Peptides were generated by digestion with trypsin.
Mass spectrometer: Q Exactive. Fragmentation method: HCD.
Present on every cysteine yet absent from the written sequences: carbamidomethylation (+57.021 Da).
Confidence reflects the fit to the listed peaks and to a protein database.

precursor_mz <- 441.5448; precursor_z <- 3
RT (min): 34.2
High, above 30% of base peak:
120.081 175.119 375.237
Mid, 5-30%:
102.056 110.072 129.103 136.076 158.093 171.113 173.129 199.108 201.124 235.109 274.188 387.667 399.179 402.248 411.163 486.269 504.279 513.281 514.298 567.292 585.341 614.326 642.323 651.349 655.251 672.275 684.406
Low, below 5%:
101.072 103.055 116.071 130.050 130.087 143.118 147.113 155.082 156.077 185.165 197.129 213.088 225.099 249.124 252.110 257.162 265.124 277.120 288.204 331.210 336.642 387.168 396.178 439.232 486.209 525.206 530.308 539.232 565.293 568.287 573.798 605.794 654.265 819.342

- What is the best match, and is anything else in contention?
  FNHSADFETVR
Chance of being right: 0.99

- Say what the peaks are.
  Imm-E at 102.056, Imm-H at 110.072, Imm-F at 120.081, y1-NH3 at 158.093, internal-TV-CO at 173.129, y1 at 175.119, internal-TV at 201.124, internal-HS at 225.099, internal-FE-CO at 249.124, internal-NH at 252.110, y2-NH3 at 257.162, y2 at 274.188, internal-FE at 277.120, b6 2+ at 336.642, y3 at 375.237, b3 at 399.179, internal-HSAD at 411.163, b4 at 486.209, y4-H2O at 486.269, y4 at 504.279, y5 at 651.349, b6-H2O at 654.265, b6-NH3 at 655.251, b6 at 672.275, b7 at 819.342